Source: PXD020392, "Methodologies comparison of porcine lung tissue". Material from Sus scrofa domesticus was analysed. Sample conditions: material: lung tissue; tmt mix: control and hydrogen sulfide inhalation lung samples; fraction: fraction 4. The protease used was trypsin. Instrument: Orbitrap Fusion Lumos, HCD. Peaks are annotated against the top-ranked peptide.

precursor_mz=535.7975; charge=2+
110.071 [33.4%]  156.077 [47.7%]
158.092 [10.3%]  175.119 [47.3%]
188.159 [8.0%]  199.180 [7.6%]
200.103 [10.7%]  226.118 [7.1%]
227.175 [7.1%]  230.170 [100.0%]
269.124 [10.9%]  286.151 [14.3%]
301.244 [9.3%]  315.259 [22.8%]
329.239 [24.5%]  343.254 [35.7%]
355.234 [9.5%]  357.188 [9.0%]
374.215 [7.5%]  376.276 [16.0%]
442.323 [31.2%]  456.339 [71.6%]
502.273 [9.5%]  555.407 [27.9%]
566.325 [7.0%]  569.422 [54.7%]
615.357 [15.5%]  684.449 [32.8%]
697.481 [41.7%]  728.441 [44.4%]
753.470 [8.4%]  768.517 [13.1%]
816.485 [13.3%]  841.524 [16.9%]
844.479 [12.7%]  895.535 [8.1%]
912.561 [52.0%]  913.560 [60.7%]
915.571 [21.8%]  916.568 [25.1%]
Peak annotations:
m/z 156.077: y1 +H
m/z 329.239: b1 +[+229.1629]-V
m/z 442.323: b2 +I
m/z 555.407: b3 +L
m/z 684.449: b4 +E
m/z 844.479: b5 +C[+57.0215]
m/z 301.244: a1
m/z 816.485: a5
m/z 110.071: imm H
m/z 230.170: tag ion
Top candidate: [+229.1629]-VILEC[+57.0215]AH
ID confidence: 0.98
Modifications: a TMT 6/10/11-plex tag on the N-terminus and carbamidomethylation on C5
Precursor error: +1.1 ppm
Share of listed intensity explained: 33%
Bonds covered: 6 of 6
Order not shown by the fragments: none